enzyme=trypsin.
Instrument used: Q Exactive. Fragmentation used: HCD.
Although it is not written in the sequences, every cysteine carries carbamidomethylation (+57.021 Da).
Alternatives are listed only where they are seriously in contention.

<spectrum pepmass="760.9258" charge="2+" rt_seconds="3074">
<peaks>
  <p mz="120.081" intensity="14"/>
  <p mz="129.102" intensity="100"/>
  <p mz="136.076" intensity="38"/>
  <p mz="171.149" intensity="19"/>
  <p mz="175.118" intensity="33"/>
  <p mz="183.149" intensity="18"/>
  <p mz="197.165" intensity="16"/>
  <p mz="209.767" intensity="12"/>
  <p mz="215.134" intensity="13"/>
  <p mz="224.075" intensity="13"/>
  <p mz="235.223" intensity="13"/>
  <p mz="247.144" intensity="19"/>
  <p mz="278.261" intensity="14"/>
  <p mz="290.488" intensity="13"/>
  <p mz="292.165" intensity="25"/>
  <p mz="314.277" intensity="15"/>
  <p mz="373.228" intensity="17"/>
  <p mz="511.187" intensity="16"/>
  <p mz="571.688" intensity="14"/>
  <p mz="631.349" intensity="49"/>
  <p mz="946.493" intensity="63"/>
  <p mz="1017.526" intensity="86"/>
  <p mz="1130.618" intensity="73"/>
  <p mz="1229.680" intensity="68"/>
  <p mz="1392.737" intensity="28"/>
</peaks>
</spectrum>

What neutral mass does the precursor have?
1519.837 Da. Working: subtract the proton mass 1.00728 from the m/z, then multiply by 2.

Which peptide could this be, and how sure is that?
KYVLASLDQSLQR (confidence 99%)

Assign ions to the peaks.
- 136.076: Y immonium
- 175.118: y1
- 292.165: b2
- 631.349: y5
- 946.493: y8
- 1017.526: y9
- 1130.618: y10
- 1229.680: y11
- 1392.737: y12